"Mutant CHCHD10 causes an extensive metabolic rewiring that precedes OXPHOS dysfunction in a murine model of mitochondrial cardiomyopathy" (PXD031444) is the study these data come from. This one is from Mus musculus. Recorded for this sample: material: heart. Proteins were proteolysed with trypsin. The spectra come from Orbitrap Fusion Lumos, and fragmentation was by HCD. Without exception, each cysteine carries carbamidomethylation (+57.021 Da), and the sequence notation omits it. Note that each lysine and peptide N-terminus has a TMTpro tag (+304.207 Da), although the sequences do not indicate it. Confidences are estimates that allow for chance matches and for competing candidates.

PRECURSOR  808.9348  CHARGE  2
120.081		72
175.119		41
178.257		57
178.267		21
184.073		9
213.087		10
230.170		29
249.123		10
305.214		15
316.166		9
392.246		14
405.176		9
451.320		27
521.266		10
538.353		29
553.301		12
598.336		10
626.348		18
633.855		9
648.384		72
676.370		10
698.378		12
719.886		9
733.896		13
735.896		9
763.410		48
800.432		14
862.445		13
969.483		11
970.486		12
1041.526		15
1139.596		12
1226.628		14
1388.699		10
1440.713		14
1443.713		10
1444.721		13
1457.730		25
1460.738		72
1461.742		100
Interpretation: SSFIDDAFALAR
ID confidence: 0.90
PTMs: only the fixed ones; Formula: C67[13C]7H114N16[15N]2O22; Monoisotopic mass: 1615.8531 Da; Precursor mass error: +1.2 ppm; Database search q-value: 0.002; Stretches of unproven order: S2-F3, I4-D5, A7-A11
Annotation:
m/z 648.384: y6
m/z 120.081: Imm-F
m/z 763.410: y7
m/z 175.119: y1
m/z 626.348: b3
m/z 305.214: tag ion
m/z 392.246: b1
m/z 970.486: b6 13C
m/z 969.483: b6
m/z 405.176: internal DAFA